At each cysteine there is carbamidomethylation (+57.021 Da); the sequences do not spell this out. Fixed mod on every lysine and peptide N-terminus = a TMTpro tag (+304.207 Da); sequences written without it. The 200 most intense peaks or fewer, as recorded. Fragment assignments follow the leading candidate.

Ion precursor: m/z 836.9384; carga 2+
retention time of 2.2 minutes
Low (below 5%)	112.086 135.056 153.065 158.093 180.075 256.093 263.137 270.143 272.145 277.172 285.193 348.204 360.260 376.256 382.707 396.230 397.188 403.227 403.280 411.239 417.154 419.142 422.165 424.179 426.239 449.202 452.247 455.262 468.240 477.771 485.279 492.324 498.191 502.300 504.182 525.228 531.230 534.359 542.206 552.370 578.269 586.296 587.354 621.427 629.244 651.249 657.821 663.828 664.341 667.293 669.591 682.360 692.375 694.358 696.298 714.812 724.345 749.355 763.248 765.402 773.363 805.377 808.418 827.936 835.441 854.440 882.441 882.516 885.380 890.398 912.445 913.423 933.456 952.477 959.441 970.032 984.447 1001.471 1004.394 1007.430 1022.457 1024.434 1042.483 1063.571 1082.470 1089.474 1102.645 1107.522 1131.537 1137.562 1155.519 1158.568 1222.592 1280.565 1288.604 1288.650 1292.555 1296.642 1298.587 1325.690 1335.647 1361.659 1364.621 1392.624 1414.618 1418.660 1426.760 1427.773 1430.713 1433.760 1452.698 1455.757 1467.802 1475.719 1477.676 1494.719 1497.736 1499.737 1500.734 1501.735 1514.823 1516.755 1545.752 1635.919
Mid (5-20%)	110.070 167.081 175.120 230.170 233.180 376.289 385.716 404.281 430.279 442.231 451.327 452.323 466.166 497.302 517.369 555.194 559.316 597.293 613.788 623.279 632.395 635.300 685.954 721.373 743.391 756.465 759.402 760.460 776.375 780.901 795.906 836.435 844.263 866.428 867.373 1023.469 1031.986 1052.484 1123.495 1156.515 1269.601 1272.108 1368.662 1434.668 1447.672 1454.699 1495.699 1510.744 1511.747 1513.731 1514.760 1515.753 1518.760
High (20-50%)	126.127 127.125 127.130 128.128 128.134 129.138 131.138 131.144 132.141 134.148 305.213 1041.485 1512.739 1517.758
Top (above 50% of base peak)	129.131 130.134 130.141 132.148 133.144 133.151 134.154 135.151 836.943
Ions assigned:
175.120  y1
430.279  y4
559.316  y5
776.375  y7
913.423  y8
1041.485  y9
1156.515  y10
1269.601  y11
635.300  y11^2+
404.281  b1
517.369  b2
632.395  b3
760.460  b4
477.771  b6^2+
657.821  b9^2+
158.093  y1-17
1023.469  y9-18
613.788  b8-17^2+
1296.642  b9-18
376.289  a1
827.936  prec-18^2+
836.943  prec^2+
110.070  imm(H)
112.086  imm(R-17)
305.213  whole tag
126.127  reporter
127.125  reporter
127.130  reporter
128.128  reporter
128.134  reporter
129.131  reporter
129.138  reporter
130.134  reporter
130.141  reporter
131.138  reporter
131.144  reporter
132.141  reporter
132.148  reporter
133.144  reporter
133.151  reporter
134.148  reporter
134.154  reporter
135.151  reporter
1042.483  y9 isotope
Likeliest peptide: VIDQHGCEAIAR [0.99]
Mods: only the fixed ones
Chemical formula: C64[13C]7H118N20[15N]2O22S
Intensity explained: 61%
Source protein: RILP-like protein 1 (RILPL1, Q5EBL4)
Residues: 41-52
Order not shown by the fragments: I10-A11

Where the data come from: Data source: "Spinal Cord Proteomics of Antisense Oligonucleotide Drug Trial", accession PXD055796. Sample from Homo sapiens. Experimental condition: run type: fraction series; material: spinal cord tissue; extract: high-pH reversed-phase peptide fraction; fraction: 56. Protein cleavage by trypsin. Spectra were recorded on Orbitrap Astral using HCD fragmentation.